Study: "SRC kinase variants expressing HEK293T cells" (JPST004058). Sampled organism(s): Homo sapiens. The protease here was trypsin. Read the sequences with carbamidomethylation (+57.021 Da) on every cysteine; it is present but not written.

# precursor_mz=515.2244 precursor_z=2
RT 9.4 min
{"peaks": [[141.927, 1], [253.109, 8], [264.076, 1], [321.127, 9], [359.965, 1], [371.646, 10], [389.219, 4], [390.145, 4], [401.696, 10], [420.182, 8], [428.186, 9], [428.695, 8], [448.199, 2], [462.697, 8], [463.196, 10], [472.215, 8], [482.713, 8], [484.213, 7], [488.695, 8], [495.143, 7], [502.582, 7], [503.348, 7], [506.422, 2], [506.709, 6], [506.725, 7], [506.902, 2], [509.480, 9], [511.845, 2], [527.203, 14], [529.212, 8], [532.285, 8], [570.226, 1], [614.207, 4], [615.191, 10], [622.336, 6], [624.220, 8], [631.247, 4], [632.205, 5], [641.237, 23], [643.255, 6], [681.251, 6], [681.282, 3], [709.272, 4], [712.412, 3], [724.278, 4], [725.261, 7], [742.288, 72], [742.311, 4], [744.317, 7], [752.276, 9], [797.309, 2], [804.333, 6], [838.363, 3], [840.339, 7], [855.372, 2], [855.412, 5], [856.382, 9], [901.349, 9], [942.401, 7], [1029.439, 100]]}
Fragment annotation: y2 +Y[Phospho]K (390.145), y3 +H (527.203), y4 +N (641.237), y4²⁺ (321.127), y5 +T (742.288), y5²⁺ (371.646), y6 +L (855.372), y6²⁺ (428.186), y7 +S (942.401), y4-NH3 (624.220), y5-H2O (724.278), y5-NH3 (725.261), y6-NH3 (838.363), y7-H2O²⁺ (462.697), y7-NH3²⁺ (463.196), parent-NH3²⁺ (506.709), parent (1029.439)
Candidate: SSLTNHY[Phospho]K
Confidence in the match: high, 99%
Mods: phosphorylation on Y7 | Chemical formula: C41H65N12O17P | Monoisotopic mass: 1028.4328 Da | Precursor mass error: +1.4 ppm | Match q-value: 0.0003 | Precursor neutral mass: 1028.434 Da | Residues whose order the peaks leave open: Y7-K8